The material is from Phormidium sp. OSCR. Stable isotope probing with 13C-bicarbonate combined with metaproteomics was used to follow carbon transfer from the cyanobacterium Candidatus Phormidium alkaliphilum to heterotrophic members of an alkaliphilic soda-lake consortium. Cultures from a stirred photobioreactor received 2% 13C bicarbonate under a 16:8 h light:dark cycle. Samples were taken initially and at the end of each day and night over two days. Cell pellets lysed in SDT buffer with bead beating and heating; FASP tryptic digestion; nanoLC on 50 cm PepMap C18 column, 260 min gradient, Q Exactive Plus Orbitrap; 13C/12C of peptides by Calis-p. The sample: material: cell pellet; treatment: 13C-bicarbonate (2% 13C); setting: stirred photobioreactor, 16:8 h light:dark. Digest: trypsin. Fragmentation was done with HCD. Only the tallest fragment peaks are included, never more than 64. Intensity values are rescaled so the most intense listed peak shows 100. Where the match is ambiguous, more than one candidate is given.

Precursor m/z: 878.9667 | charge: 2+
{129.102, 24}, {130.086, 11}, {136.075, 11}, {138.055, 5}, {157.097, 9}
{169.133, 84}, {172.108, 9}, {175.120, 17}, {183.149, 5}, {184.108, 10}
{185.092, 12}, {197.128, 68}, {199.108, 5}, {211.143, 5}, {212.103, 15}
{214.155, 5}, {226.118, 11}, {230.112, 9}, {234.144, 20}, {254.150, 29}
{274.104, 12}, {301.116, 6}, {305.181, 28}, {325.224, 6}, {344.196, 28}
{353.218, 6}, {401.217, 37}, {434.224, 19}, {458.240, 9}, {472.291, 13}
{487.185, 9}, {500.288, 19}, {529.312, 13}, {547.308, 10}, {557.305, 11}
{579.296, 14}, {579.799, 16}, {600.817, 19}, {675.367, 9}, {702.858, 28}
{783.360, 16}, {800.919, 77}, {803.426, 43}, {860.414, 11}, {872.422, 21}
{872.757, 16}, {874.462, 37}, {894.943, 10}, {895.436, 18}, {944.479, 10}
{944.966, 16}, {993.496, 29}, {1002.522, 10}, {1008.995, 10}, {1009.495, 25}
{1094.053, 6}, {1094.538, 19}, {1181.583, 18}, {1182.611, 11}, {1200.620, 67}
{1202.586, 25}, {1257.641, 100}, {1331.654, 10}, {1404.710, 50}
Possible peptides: unassigned